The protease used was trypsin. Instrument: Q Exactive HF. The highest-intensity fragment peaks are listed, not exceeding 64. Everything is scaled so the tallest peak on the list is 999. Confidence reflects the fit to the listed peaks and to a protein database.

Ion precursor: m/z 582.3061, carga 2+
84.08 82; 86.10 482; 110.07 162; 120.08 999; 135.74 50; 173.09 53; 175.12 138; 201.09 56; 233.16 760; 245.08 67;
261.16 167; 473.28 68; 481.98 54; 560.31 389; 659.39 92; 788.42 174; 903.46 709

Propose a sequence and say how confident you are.
1. FLDEVSGQLR - confident

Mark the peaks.
imm(L/I) 86.10; imm(F) 120.08; y1 175.12; a2 233.16; internal DE 245.08; b2 261.16; y4 473.28; y5 560.31; y6 659.39; y7 788.42; y8 903.46

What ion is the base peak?
That's imm(F) at m/z 120.08, in other words the immonium ion of phenylalanine.